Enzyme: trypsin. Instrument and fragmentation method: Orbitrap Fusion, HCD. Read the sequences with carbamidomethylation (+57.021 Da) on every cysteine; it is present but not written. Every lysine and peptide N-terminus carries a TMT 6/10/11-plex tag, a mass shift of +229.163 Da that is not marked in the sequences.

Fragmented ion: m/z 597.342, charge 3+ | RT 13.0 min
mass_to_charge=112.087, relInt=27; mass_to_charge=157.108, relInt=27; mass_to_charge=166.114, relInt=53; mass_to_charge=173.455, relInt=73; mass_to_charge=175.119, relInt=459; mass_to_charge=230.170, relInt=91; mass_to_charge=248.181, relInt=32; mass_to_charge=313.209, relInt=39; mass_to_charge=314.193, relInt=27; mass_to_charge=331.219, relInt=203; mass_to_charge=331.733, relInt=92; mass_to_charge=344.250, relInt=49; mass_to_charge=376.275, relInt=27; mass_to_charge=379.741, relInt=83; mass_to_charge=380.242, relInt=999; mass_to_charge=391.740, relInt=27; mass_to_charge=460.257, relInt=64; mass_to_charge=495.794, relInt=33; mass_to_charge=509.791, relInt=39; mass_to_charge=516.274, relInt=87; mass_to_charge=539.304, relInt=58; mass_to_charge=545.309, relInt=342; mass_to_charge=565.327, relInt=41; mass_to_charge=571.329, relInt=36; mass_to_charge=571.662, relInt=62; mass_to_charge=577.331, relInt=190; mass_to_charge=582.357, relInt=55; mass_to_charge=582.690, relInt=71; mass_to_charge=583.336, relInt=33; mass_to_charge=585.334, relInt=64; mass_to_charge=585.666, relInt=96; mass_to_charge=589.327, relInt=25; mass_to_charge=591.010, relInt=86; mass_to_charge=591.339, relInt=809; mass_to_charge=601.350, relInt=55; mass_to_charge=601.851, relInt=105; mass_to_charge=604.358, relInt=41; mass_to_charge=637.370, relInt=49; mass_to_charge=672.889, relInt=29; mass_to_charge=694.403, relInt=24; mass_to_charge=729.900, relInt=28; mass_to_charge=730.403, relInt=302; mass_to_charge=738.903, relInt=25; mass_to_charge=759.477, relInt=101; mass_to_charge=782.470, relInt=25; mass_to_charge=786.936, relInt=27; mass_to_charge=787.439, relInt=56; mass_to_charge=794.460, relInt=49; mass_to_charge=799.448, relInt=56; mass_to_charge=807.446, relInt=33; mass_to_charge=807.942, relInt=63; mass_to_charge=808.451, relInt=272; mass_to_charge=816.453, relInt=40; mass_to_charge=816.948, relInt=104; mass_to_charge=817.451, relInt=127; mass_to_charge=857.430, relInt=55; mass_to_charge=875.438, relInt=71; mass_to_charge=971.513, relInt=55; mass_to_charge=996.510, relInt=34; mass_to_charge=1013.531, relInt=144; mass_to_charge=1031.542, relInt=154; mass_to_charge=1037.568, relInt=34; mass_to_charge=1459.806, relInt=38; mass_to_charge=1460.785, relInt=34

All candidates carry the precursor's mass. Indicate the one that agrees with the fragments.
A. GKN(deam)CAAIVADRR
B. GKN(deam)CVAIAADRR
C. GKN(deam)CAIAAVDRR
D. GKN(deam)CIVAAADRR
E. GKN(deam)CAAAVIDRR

Best fit: B

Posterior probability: 99%
Identified fragments: y1 = 175.119; y2 = 331.219; y2^2 = 166.114; y9 = 1031.542; y9^2 = 516.274; b3 = 759.477; b3^2 = 380.242; b4^2 = 460.257; b5^2 = 509.791; b6^2 = 545.309; b7^2 = 601.851; b8^2 = 637.370; b9^2 = 672.889; b10 = 1459.806; b10^2 = 730.403; b11^2 = 808.451; y1-18 = 157.108; y2-18 = 313.209; y2-17 = 314.193; y9-18 = 1013.531; b11-18^2 = 799.448; precursor-18^3 = 591.339; Imm-R-17 = 112.087; whole tag = 230.170